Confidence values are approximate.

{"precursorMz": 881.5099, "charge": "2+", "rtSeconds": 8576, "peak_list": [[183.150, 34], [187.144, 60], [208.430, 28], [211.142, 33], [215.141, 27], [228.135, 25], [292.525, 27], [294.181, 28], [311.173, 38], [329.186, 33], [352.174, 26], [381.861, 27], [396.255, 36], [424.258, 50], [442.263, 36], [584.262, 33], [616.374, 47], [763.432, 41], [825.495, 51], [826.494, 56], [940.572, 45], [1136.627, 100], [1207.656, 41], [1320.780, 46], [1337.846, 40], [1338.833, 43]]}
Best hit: TLGGILAPIYFGALIDK
Posterior probability: 90%
Calculated monoisotopic mass: 1761.0077 Da; Precursor error: -1.4 ppm; Matched intensity: 52%; Backbone bonds with an ion: 7 of 16; From protein: Solute carrier organic anion transporter family member 1B3 (SLCO1B3, Q9NPD5); Protein positions: 581-597; Protein's organism: Homo sapiens; Observed mass: 1761.005 Da; Order not fixed by the main ion series: T1-L2, P8-Y10, G12-K17
Fragment annotation:
616.374,y6
763.432,y7
1136.627,y10
1207.656,y11
1320.780,y12
215.141,b2
329.186,b4
442.263,b5
311.173,b4-18
424.258,b5-18
187.144,a2
228.135,internal-LGG

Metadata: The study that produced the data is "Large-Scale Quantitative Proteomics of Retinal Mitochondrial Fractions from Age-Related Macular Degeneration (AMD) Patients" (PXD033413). Source species: Homo sapiens. Experimental condition: material: retinal pigment epithelium, organelle-enriched fraction; clinical group: early AMD (Minnesota Grading System stage 2). Enzyme used for proteolysis: trypsin. Spectra from Orbitrap Fusion Lumos.